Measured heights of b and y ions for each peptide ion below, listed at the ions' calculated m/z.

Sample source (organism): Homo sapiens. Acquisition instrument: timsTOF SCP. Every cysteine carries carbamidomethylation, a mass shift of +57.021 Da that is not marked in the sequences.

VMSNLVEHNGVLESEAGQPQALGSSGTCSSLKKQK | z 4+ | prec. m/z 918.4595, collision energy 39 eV
231.116	42	b2
403.266	69	y3
531.361	84	y4
545.275	66	b5
590.793	84	b11++
647.335	77	b12++
655.840	95	y12++
684.351	58	y13++
711.856	80	b13++
740.893	41	y14++
755.372	62	b14++
776.412	77	y15++
818.509	39	y7
819.893	100	b15++
888.967	36	y17++
910.445	50	b8
947.952	76	b18++
996.478	97	b19++
1081.510	58	b10
1081.547	47	y21++
1180.578	31	b11
1189.584	41	y23++

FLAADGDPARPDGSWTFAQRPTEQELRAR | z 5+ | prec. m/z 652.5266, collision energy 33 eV
246.156	44	y2
258.174	100	y4++
261.160	83	b2
332.197	52	b3
386.725	89	y6++
403.234	65	b4
550.296	57	y9++
556.280	32	b11++
644.384	84	y5
727.895	67	y12++
772.442	39	y6
778.860	93	b15++
988.508	67	y16++
1002.533	29	y8
1080.516	7	b20++
1099.585	25	y9

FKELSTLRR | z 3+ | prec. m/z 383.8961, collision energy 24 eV
273.180	25	y4++
276.171	21	b2
316.696	31	y5++
373.238	28	y6++
405.213	20	b3
437.759	100	y7++
444.304	23	y3
501.806	77	y8++
545.352	18	y4
632.384	33	y5
745.468	4	y6
874.510	18	y7

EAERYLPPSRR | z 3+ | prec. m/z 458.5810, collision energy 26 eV
258.156	60	y4++
306.682	48	y5++
363.224	75	y6++
418.252	24	y3
430.219	40	b7++
444.756	100	y7++
486.231	46	b4
515.305	35	y4
600.312	23	b10++
612.358	63	y5
649.294	39	b5
725.442	33	y6
762.378	41	b6
1044.606	29	y8

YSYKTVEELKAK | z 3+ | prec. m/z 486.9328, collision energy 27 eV
218.150	47	y2
251.103	29	b2
294.689	37	y5++
346.245	21	y3
371.692	35	b6++
436.213	26	b7++
459.269	33	y8++
459.329	35	y4
523.316	44	y9++
542.261	24	b4
588.372	33	y5
604.848	89	y10++
643.309	24	b5
648.364	100	y11++
717.414	32	y6
742.377	27	b6
816.483	52	y7
871.420	12	b7
917.530	24	y8

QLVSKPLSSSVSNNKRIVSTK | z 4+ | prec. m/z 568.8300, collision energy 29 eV
335.193	73	y3
428.250	57	b4
530.317	90	y9++
547.345	17	y5
563.827	66	b11++
573.833	100	y10++
623.367	50	y11++
653.398	86	b6
666.883	47	y12++
710.399	68	y13++
753.915	50	y14++
810.457	77	y15++
858.984	34	y16++
1146.659	30	y10

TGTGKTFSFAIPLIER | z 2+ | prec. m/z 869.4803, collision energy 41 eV
317.146	36	b4
417.246	52	y3
445.241	26	b5
546.288	43	b6
627.382	78	y5
693.357	26	b7
780.389	37	b8
811.504	24	y7
927.457	62	b9
958.572	35	y8
998.494	14	b10
1045.604	100	y9
1111.578	26	b11
1192.672	28	y10
1293.720	62	y11

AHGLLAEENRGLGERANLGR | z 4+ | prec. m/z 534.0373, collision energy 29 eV
209.103	29	b2
232.140	4	y2
266.125	24	b3
343.706	36	y6++
345.224	20	y3
379.209	22	b4
408.228	33	y7++
459.267	28	y4
492.293	33	b5
521.791	100	y10++
530.305	35	y5
563.330	22	b6
631.336	9	b12++
692.373	4	b7
721.385	16	y13++
877.966	19	y16++

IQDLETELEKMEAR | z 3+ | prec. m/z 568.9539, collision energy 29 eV
357.177	67	b3
375.199	70	y3
438.734	56	y7++
503.255	68	y8++
506.239	29	y4
553.779	52	y9++
599.304	48	b5
618.300	69	y10++
634.334	45	y5
674.842	39	y11++
732.356	62	y12++
763.377	100	y6
796.385	48	y13++
876.461	22	y7
1235.594	31	y10

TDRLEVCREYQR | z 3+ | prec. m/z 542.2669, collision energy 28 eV
303.178	37	y2
308.158	41	b5++
373.183	32	b3
376.196	32	y5++
456.211	57	y6++
466.241	60	y3
486.267	37	b4
505.745	60	y7++
515.759	5	b8++
570.267	45	y8++
580.280	33	b9++
595.283	16	y4
615.310	100	b5
626.809	73	y9++
661.812	30	b10++
714.378	23	b6
725.841	37	b11++